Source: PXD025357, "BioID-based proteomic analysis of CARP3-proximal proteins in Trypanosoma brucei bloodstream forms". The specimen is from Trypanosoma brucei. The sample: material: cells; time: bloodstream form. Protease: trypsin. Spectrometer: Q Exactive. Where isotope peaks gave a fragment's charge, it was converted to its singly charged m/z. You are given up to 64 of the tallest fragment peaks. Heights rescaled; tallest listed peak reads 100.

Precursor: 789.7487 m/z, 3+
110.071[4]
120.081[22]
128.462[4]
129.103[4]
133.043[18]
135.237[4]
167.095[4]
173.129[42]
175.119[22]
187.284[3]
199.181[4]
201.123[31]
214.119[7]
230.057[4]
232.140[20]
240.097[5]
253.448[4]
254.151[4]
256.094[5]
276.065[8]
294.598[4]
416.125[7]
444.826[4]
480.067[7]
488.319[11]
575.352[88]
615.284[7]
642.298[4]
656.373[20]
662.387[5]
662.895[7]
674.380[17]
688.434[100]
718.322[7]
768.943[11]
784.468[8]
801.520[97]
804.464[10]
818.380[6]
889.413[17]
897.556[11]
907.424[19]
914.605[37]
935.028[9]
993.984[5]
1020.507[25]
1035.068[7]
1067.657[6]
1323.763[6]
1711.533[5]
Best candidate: EQAQHLEALC(cam)DGTLLISSLLR (prob. 0.90)
Modifications: carbamidomethylation on C10
Elemental formula: C101H171N29O34S
Calculated monoisotopic mass: 2366.2264 Da
Cleavages seen: 8 of 20
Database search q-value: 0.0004
Precursor neutral mass: 2366.224 Da
Order taken from the database: E1-A8, C10-T13, S18-L20
Marked peaks:
175.119 y1 +R
488.319 y4 +SLL
575.352 y5 +S
688.434 y6 +I
801.520 y7 +L
914.605 y8 +L
907.424 b8
1020.507 b9 +L
240.097 b2-18
818.380 b7-18
889.413 b8-18
718.322 b13-18^2
173.129 int(IS-28)
201.123 int(IS)
276.065 int(C(cam)D)
110.071 Imm-H
133.043 Imm-C(cam)